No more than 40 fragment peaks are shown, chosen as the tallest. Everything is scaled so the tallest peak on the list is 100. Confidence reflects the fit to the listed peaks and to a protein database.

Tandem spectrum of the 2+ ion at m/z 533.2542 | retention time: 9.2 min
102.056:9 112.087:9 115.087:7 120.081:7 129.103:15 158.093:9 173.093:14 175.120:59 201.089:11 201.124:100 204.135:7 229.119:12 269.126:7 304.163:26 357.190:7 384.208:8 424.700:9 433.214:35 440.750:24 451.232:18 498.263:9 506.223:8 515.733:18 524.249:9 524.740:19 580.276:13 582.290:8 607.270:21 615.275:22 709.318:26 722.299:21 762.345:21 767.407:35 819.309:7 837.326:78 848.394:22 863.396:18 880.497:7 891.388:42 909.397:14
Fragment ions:
m/z 175.120: y1
m/z 304.163: y2
m/z 451.232: y3
m/z 580.276: y4
m/z 709.318: y5
m/z 433.214: y6^2
m/z 201.089: b2
m/z 357.190: b3
m/z 615.275: b5
m/z 762.345: b6
m/z 891.388: b7
m/z 158.093: y1-NH3
m/z 848.394: y6-NH3
m/z 424.700: y6-NH3^2
m/z 173.093: a2
m/z 863.396: a7
m/z 524.249: parent-H2O^2
m/z 524.740: parent-NH3^2
m/z 102.056: immonium E
m/z 112.087: immonium R-NH3
m/z 120.081: immonium F
Putative peptide: AEREEFER (secure, 99%)
Calculated monoisotopic mass: 1064.4887 Da
Cleavages seen: 6 of 7
Taxon: Nitratidesulfovibrio vulgaris
Precursor neutral mass: 1064.494 Da
Order not fixed by the main ion series: A1-E2

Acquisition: Species in the dataset: Nitratidesulfovibrio vulgaris str. Hildenborough and Methanococcus maripaludis S2. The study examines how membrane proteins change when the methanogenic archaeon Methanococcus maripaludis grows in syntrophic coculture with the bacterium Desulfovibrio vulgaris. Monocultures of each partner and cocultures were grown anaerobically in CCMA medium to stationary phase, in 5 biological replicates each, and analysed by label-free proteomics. Peptides were generated by digestion with trypsin. How were the spectra acquired? On Orbitrap Exploris 480, using HCD.